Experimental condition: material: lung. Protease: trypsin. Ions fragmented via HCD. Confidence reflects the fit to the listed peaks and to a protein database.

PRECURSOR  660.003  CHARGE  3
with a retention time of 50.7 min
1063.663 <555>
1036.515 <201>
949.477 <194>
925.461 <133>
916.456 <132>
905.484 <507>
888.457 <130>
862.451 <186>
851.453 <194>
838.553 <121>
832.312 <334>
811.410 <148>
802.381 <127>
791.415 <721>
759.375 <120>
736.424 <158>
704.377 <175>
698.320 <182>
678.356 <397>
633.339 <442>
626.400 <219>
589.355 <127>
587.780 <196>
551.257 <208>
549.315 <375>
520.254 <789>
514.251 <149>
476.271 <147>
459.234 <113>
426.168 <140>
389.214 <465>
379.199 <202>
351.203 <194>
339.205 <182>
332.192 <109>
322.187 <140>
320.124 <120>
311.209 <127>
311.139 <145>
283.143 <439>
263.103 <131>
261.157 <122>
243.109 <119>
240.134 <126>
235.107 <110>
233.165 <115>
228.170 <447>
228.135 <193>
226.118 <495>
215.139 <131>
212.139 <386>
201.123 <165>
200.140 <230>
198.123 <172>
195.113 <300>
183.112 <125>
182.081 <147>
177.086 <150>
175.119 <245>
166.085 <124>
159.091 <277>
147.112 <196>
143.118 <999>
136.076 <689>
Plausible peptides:
* LNEH[Carbamidomethyl]FLNTTDFLDTIK, 30%
* [Carbamidomethyl]-LNEHFLNTTDFLDTIK, 5%
Measured neutral mass: 1976.987 Da
Fragment matches for the leading candidate:
147.112 → y(1)
200.140 → a(2)
228.135 → b(2)
476.271 → y(4)
551.257 → b(4)
589.355 → y(5)
698.320 → b(5)
736.424 → y(6)
811.410 → b(6)
851.453 → y(7)
916.456 → b(15)^2
925.461 → b(7)
1036.515 → y(9)-NH3